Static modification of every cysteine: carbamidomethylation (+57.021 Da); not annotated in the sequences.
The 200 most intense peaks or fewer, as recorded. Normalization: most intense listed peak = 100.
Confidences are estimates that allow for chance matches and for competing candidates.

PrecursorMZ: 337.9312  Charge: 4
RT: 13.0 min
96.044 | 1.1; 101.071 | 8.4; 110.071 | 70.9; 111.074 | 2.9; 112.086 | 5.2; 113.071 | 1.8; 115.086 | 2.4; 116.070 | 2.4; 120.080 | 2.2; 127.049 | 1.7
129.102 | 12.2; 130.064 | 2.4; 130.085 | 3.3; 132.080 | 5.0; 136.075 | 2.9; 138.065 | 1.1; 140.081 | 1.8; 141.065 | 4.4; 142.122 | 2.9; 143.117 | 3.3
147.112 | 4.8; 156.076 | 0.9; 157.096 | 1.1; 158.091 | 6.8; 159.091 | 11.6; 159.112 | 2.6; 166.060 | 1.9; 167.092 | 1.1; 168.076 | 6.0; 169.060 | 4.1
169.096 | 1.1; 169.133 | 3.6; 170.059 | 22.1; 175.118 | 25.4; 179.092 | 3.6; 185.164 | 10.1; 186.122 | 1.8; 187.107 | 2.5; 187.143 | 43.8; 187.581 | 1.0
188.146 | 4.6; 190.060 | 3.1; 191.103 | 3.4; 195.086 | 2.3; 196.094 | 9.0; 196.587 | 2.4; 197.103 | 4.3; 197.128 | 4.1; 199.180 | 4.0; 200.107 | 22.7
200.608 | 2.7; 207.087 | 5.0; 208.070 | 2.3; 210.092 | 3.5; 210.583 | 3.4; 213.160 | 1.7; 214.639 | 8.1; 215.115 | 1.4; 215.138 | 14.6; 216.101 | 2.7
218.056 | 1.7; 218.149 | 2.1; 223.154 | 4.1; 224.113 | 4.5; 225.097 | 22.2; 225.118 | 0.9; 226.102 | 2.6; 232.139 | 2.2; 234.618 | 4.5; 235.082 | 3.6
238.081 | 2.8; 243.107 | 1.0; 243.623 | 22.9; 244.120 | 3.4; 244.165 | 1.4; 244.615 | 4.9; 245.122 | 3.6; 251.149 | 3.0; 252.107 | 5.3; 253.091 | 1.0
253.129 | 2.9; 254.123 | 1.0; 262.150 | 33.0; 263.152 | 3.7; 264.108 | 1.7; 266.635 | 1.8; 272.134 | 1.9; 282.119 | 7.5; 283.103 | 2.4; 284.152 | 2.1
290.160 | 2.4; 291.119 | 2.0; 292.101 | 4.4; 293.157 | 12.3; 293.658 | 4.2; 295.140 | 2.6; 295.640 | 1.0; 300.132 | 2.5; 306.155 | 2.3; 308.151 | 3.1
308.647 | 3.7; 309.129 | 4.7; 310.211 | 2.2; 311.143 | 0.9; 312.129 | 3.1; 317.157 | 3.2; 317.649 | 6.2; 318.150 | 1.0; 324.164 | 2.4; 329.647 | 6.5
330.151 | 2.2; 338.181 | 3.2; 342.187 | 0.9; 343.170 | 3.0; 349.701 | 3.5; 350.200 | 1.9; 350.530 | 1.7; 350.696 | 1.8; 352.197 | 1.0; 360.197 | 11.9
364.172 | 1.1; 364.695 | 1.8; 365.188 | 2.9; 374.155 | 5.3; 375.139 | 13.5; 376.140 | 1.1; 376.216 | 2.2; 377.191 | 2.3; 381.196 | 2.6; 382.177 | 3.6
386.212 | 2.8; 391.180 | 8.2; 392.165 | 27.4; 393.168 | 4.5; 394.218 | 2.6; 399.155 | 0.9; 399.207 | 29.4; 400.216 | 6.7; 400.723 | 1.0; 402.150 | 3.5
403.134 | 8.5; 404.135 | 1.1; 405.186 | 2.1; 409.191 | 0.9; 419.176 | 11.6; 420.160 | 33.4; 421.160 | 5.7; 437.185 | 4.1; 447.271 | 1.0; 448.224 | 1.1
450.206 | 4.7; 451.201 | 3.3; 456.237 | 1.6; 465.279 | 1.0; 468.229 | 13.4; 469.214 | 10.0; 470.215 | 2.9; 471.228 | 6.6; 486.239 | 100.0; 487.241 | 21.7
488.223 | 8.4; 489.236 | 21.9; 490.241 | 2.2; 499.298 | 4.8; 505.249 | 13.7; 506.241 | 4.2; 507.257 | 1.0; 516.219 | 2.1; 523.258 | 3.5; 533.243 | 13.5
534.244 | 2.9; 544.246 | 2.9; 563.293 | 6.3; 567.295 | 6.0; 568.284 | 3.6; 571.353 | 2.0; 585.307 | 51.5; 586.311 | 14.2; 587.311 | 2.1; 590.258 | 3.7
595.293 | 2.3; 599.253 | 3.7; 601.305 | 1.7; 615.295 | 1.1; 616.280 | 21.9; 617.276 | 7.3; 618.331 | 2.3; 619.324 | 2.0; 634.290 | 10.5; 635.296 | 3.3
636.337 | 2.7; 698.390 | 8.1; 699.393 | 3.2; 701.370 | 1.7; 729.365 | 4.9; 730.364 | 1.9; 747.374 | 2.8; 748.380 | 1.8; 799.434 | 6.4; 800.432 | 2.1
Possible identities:
- QGNHITLVSHSR, probability 99%
Molecular formula: C56H93N21O18
Calculated mass: 1347.7007 Da
Precursor mass error: -3.7 ppm
Intensity explained: 63%
Bond coverage: 9 of 11
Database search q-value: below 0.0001
Observed mass: 1347.696 Da
Fragment annotation: 486.239 (y4) | 110.071 (immonium H) | 585.307 (y5) | 187.143 (int. IT-CO) | 420.160 (b4-NH3) | 262.150 (y2) | 399.207 (y3) | 175.118 (y1) | 243.623 (y4²⁺) | 200.107 (y3²⁺) | 225.097 (int. SH) | 487.241 (y4+i) | 215.138 (int. IT) | 586.311 (y5+i) | 533.243 (b5-NH3) | 468.229 (y4-H2O) | 293.157 (y5²⁺) | 419.176 (b4-H2O) | 634.290 (b6-NH3) | 185.164 (int. LV-CO) | 469.214 (y4-NH3) | 101.071 (a1) | 698.390 (y6) | 282.119 (b3-H2O) | 158.091 (a2) | 799.434 (y7) | 317.649 (b6-NH3²⁺) | 168.076 (b2-H2O) | 567.295 (y5-H2O) | 421.160 (b4-NH3+i) | 252.107 (int. NH) | 112.086 (immonium R-NH3) | 207.087 (int. SH-H2O) | 309.129 (int. GNH) | 188.146 (int. IT-CO+i) | 224.113 (int. NH-CO) | 234.618 (y4-H2O²⁺) | 197.103 (int. SH-CO) | 293.658 (y5²⁺+i) | 437.185 (b4) | 223.154 (int. HI-CO) | 197.128 (int. IT-H2O) | 169.060 (b2-NH3) | 263.152 (y9⁴⁺) | 245.122 (y2-NH3) | 382.177 (y3-NH3) | 568.284 (y5-NH3) | 349.701 (y6²⁺) | 210.092 (b4-H2O²⁺) | 191.103 (y3-H2O²⁺) | 210.583 (b4-NH3²⁺) | 635.296 (b6-NH3+i) | 699.393 (y6+i) | 317.157 (b6-H2O²⁺) | 312.129 (int. SHS) | 251.149 (int. HI) | 470.215 (y4-NH3+i) | 534.244 (b5-NH3+i) | 111.074 (immonium H+i) | 365.188 (int. NHI) | 747.374 (b7-NH3) | 200.608 (y3²⁺+i) | 159.112 (int. VS-CO) | 381.196 (y3-H2O) | 226.102 (int. SH+i) | 300.132 (b3) | 187.107 (int. VS) | 324.164 (int. VSH) | 283.103 (b3-NH3) | 306.155 (int. VSH-H2O) | 587.311 (y5+2i) | 800.432 (y7+i) | 284.152 (y5-H2O²⁺) | 272.134 (a3) | 350.200 (y6²⁺+i) | 266.635 (b5-H2O²⁺) | 748.380 (b7-NH3+i) | 213.160 (int. LV) | 169.096 (int. VS-H2O) | 465.279 (int. HITL) | 318.150 (b6-NH3²⁺+i) | 352.197 (int. HIT) | 225.118 (int. NH-CO+i) | 409.191 (a4)

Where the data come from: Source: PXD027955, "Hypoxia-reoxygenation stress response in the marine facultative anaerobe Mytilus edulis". Sample organism: Mytilus edulis. Experimental condition: material: digestive gland mitochondria; extract: phosphoprotein enrichment; treatment: normoxic control. The protease here was trypsin. The instrument in this experiment was Q Exactive.